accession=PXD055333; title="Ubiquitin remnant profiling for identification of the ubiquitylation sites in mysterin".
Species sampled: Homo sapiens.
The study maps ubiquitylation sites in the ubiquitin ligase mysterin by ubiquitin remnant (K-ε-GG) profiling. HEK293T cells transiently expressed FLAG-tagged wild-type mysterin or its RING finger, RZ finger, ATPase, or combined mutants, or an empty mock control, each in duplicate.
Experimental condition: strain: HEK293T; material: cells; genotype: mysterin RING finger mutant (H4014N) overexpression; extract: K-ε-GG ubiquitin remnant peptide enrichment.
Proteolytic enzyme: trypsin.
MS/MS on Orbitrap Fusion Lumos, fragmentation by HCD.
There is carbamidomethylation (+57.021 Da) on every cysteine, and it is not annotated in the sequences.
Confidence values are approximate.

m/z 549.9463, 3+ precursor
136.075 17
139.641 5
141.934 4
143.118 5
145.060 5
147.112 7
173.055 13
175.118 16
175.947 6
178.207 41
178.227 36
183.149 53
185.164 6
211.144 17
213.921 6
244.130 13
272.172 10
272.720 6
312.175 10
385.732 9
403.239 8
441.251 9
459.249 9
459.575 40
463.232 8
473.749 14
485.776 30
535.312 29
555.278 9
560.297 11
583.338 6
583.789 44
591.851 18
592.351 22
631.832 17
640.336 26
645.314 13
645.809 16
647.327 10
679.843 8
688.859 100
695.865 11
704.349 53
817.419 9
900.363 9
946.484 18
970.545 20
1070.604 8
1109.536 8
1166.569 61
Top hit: DGVPIGYK[GG]GSTFHR
Est. probability: 0.99
PTMs: a diglycine remnant of ubiquitin on K8
Elemental formula: C73H110N22O22
Calculated mass: 1646.8165 Da
Precursor error: +0.3 ppm
Cleavages seen: 12 of 13
Observed mass: 1646.817 Da
Order not fixed by the main ion series: D1-G2
Fragment annotation: 175.118 = y1 +R; 312.175 = y2 +H; 459.249 = y3 +F; 560.297 = y4 +T; 647.327 = y5 +S; 704.349 = y6 +G; 946.484 = y7 +K[GG]; 473.749 = y7 2+; 1109.536 = y8 +Y; 555.278 = y8 2+; 1166.569 = y9 +G; 583.789 = y9 2+; 640.336 = y10 2+ +I; 688.859 = y11 2+ +P; 459.575 = y11 3+; 173.055 = b2 +DG; 679.843 = y11-H2O 2+; 145.060 = a2; 244.130 = a3; 183.149 = internal PI-CO; 211.144 = internal PI; 463.232 = internal GYK[GG]; 136.075 = immonium Y